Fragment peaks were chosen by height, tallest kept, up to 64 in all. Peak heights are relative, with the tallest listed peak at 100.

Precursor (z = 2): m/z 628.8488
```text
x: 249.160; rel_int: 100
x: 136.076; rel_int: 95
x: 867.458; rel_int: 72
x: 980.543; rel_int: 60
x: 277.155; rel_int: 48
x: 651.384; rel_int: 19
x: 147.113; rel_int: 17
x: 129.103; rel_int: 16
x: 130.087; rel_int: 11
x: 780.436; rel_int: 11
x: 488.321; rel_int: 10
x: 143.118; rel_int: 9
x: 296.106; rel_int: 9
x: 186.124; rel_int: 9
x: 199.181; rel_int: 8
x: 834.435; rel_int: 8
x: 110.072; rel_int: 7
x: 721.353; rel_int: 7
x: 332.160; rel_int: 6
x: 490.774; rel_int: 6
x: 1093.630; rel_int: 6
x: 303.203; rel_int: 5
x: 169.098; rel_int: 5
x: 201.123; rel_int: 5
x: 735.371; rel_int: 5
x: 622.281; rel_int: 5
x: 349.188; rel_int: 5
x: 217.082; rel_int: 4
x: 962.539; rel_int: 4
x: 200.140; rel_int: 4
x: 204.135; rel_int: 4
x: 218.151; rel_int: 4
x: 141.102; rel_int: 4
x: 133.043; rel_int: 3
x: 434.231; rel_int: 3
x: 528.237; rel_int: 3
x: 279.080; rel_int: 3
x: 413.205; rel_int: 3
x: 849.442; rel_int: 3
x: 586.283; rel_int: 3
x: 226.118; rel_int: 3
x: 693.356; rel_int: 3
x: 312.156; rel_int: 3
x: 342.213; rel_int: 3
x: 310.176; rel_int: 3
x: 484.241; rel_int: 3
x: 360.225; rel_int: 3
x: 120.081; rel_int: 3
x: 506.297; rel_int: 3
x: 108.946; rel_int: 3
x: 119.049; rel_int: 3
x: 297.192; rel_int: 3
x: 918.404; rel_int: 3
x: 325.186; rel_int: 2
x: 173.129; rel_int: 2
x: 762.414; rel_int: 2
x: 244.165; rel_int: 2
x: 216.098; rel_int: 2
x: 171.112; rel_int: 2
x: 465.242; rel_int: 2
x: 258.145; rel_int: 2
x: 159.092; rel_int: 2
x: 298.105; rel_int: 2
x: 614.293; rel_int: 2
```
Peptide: YLISEYK[+57.0215]GVK (45%)
Neutral mass: 1255.683 Da
Peaks accounted for:
```text
x: 249.160; rel_int: 100; assignment: a2+
x: 136.076; rel_int: 95; assignment: immonium Y
x: 867.458; rel_int: 72; assignment: y7+
x: 980.543; rel_int: 60; assignment: y8+
x: 277.155; rel_int: 48; assignment: b2+
x: 651.384; rel_int: 19; assignment: y5+
x: 147.113; rel_int: 17; assignment: y1+
x: 129.103; rel_int: 16; assignment: y1-H2O+
x: 130.087; rel_int: 11; assignment: y1-NH3+
x: 780.436; rel_int: 11; assignment: ?
x: 488.321; rel_int: 10; assignment: y4+
x: 143.118; rel_int: 9; assignment: ?
x: 296.106; rel_int: 9; assignment: ?
x: 186.124; rel_int: 9; assignment: ?
x: 199.181; rel_int: 8; assignment: ?
x: 834.435; rel_int: 8; assignment: ?
x: 110.072; rel_int: 7; assignment: ?
x: 721.353; rel_int: 7; assignment: ?
x: 332.160; rel_int: 6; assignment: ?
x: 490.774; rel_int: 6; assignment: y8++
x: 1093.630; rel_int: 6; assignment: y9+
x: 303.203; rel_int: 5; assignment: y3+
x: 169.098; rel_int: 5; assignment: ?
x: 201.123; rel_int: 5; assignment: internal IS
x: 735.371; rel_int: 5; assignment: ?
x: 622.281; rel_int: 5; assignment: ?
x: 349.188; rel_int: 5; assignment: internal YK[+57.0215]
x: 217.082; rel_int: 4; assignment: internal SE
x: 962.539; rel_int: 4; assignment: y8-H2O+
x: 200.140; rel_int: 4; assignment: ?
x: 204.135; rel_int: 4; assignment: ?
x: 218.151; rel_int: 4; assignment: ?
x: 141.102; rel_int: 4; assignment: ?
x: 133.043; rel_int: 3; assignment: ?
x: 434.231; rel_int: 3; assignment: y7++
x: 528.237; rel_int: 3; assignment: ?
x: 279.080; rel_int: 3; assignment: ?
x: 413.205; rel_int: 3; assignment: ?
x: 849.442; rel_int: 3; assignment: y7-H2O+
x: 586.283; rel_int: 3; assignment: ?
x: 226.118; rel_int: 3; assignment: ?
x: 693.356; rel_int: 3; assignment: ?
x: 312.156; rel_int: 3; assignment: ?
x: 342.213; rel_int: 3; assignment: internal K[+57.0215]GV
x: 310.176; rel_int: 3; assignment: ?
x: 484.241; rel_int: 3; assignment: ?
x: 360.225; rel_int: 3; assignment: ?
x: 120.081; rel_int: 3; assignment: ?
x: 506.297; rel_int: 3; assignment: ?
x: 108.946; rel_int: 3; assignment: ?
x: 119.049; rel_int: 3; assignment: ?
x: 297.192; rel_int: 3; assignment: ?
x: 918.404; rel_int: 3; assignment: ?
x: 325.186; rel_int: 2; assignment: ?
x: 173.129; rel_int: 2; assignment: internal IS-CO
x: 762.414; rel_int: 2; assignment: y6-H2O+
x: 244.165; rel_int: 2; assignment: ?
x: 216.098; rel_int: 2; assignment: ?
x: 171.112; rel_int: 2; assignment: ?
x: 465.242; rel_int: 2; assignment: ?
x: 258.145; rel_int: 2; assignment: ?
x: 159.092; rel_int: 2; assignment: ?
x: 298.105; rel_int: 2; assignment: ?
x: 614.293; rel_int: 2; assignment: ?
```

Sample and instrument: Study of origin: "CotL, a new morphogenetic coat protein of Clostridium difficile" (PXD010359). The sample material stems from Clostridioides difficile 630. Conditions of this sample: strain: 630; material: spores; extract: total spore proteins, urea 8 M. enzyme=trypsin. Instrument: Q Exactive HF, HCD.